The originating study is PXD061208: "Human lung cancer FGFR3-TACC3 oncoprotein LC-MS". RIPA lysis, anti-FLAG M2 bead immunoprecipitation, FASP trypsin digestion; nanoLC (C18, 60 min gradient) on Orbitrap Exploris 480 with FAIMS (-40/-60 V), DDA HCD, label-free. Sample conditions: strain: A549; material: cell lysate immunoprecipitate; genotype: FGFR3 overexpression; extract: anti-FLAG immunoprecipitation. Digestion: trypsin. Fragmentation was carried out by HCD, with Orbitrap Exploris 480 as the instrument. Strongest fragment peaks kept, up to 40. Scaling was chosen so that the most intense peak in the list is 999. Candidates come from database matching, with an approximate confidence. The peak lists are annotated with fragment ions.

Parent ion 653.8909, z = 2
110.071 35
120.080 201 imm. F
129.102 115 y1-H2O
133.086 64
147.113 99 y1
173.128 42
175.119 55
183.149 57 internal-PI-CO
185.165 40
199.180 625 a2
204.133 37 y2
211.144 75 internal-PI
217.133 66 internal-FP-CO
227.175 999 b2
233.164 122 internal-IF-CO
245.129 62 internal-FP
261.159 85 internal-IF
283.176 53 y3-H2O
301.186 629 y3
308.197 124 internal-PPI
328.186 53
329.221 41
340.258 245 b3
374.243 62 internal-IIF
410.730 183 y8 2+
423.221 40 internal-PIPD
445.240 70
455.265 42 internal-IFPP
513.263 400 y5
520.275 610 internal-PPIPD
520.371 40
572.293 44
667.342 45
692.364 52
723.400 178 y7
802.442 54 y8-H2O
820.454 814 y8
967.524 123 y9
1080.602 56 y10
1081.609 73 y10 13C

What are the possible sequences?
{"IIIFPPIPDPGK": 0.99}